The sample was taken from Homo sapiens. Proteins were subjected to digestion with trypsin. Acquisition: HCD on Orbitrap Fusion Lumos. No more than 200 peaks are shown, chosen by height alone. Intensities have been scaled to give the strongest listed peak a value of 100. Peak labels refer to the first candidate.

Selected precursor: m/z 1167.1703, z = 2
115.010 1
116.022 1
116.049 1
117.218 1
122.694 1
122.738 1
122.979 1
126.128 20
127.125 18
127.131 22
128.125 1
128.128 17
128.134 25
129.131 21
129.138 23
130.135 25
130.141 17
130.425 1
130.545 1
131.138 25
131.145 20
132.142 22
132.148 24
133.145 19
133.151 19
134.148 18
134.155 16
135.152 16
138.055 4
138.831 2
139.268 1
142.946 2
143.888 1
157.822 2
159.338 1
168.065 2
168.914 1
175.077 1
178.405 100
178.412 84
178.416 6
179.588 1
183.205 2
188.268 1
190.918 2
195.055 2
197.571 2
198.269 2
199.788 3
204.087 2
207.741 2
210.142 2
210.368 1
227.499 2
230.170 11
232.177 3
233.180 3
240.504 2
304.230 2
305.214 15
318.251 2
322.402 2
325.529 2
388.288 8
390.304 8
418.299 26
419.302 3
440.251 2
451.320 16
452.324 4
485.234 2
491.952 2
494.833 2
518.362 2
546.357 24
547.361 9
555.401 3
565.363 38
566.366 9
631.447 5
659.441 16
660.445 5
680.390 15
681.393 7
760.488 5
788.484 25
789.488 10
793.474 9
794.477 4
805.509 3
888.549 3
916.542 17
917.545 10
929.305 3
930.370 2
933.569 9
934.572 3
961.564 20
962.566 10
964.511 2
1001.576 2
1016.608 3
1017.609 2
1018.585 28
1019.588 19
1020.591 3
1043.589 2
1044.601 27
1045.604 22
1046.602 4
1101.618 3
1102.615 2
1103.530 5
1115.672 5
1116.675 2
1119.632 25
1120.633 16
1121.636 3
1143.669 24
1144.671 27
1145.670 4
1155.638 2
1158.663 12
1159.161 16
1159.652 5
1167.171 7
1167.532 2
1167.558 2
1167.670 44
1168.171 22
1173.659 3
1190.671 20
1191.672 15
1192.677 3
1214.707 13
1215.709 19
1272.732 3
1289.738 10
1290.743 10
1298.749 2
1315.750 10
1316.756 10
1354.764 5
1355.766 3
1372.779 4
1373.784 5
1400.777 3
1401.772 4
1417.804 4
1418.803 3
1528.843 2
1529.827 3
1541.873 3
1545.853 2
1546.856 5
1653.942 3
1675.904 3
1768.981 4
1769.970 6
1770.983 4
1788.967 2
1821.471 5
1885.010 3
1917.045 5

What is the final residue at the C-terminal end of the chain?
Lysine (K)

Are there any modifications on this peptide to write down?
Yes. Modification entry: a TMTpro tag on the N-terminus and a TMTpro tag on K16.

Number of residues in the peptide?
Number of residues: 16.

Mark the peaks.
451.320 -> y1 +K[TMTpro], 565.363 -> y2 +N, 680.390 -> y3 +D, 793.474 -> y4 +L, 961.564 -> y6 +PA, 1018.585 -> y7 +G, 1119.632 -> y8 +T, 1190.671 -> y9 +A, 1289.738 -> y10 +V, 1417.804 -> y11 +Q, 1545.853 -> y12 +Q, 418.299 -> b1 +[TMTpro]-L, 546.357 -> b2 +Q, 659.441 -> b3 +L, 788.484 -> b4 +E, 916.542 -> b5 +Q, 1044.601 -> b6 +Q, 1143.669 -> b7 +V, 1214.707 -> b8 +A, 1315.750 -> b9 +T, 1372.779 -> b10 +G, 1653.942 -> b13 +PAL, 1768.981 -> b14 +D, 1101.618 -> y8-H2O, 1400.777 -> y11-NH3, 1769.970 -> y14-H2O, 1354.764 -> b10-H2O, 390.304 -> a1, 518.362 -> a2, 631.447 -> a3, 760.488 -> a4, 888.549 -> a5, 1016.608 -> a6, 1115.672 -> a7, 1158.663 -> prec-NH3²⁺, 1167.171 -> prec²⁺, 485.234 -> internal EQQV, 305.214 -> cleaved tag, 126.128 -> reporter, 127.125 -> reporter, 127.131 -> reporter, 128.125 -> reporter, 128.128 -> reporter, 128.134 -> reporter, 129.131 -> reporter, 129.138 -> reporter, 130.135 -> reporter, 130.141 -> reporter, 131.138 -> reporter, 131.145 -> reporter, 132.142 -> reporter, 132.148 -> reporter, 133.145 -> reporter, 133.151 -> reporter, 134.148 -> reporter, 134.155 -> reporter, 135.152 -> reporter, 419.302 -> b1 M+1, 452.324 -> y1 M+1, 547.361 -> b2 M+1, 566.366 -> y2 M+1, 660.445 -> b3 M+1, 681.393 -> y3 M+1, 789.488 -> b4 M+1, 794.477 -> y4 M+1, 917.545 -> b5 M+1, 962.566 -> y6 M+1, 1017.609 -> a6 M+1, 1019.588 -> y7 M+1, 1020.591 -> y7 M+2, 1045.604 -> b6 M+1, 1046.602 -> b6 M+2, 1102.615 -> y8-H2O M+1, 1116.675 -> a7 M+1, 1120.633 -> y8 M+1, 1121.636 -> y8 M+2, 1144.671 -> b7 M+1, 1145.670 -> b7 M+2, 1159.161 -> prec-NH3²⁺ M+1, 1191.672 -> y9 M+1, 1192.677 -> y9 M+2, 1215.709 -> b8 M+1, 1290.743 -> y10 M+1, 1316.756 -> b9 M+1, 1355.766 -> b10-H2O M+1, 1373.784 -> b10 M+1, 1401.772 -> y11-NH3 M+1, 1418.803 -> y11 M+1, 1770.983 -> y14-H2O M+1

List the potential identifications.
[TMTpro]-LQLEQQVATGPALDNK[TMTpro]
ID confidence: 99%

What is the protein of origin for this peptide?
Plexin-B2 (PLXNB2, O15031), residues 61 to 76.

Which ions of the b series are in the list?
b1, b2, b3, b4, b5, b6, b7, b8, b9, b10, b13 and b14.

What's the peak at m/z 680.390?
m/z 680.390: y3, the last 3 residues (DNK), charge 1+.

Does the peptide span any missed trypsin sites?
There are none.